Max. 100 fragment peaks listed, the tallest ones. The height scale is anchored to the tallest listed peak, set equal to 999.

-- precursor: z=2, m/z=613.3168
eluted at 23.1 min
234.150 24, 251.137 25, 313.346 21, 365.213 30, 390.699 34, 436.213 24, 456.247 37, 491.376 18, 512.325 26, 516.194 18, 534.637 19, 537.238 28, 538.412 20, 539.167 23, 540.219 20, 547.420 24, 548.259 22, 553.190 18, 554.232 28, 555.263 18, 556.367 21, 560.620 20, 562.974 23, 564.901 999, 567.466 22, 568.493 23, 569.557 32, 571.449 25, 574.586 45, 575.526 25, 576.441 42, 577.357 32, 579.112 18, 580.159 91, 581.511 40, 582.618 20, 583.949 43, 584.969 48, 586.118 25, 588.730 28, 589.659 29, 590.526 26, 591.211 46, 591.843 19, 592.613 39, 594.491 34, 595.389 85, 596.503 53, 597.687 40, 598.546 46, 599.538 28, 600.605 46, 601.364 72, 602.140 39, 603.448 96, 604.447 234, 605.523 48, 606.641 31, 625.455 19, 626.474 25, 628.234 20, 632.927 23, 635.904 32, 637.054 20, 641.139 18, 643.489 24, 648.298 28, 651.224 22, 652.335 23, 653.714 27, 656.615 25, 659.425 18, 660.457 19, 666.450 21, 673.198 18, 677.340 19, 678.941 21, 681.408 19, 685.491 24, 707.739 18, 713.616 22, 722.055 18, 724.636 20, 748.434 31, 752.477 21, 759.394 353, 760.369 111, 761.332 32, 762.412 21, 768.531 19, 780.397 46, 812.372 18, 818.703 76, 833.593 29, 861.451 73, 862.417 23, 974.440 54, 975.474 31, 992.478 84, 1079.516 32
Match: ALRDEYIMSK
Assignment confidence: possible
Fragment annotation:
* 992.478 = b8
* 861.451 = b7
* 974.440 = b8-H2O
* 456.247 = b4
* 1079.516 = b9
* 975.474 = b8-NH3
* 234.150 = y2

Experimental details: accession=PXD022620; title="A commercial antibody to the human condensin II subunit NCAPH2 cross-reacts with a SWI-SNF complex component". The sample was obtained from Homo sapiens. The sample: extract: on-bead tryptic digest of immunoprecipitate; method: Orbitrap Fusion Lumos, 50 cm C18 column. Digest: trypsin. The experiment used CID for fragmentation.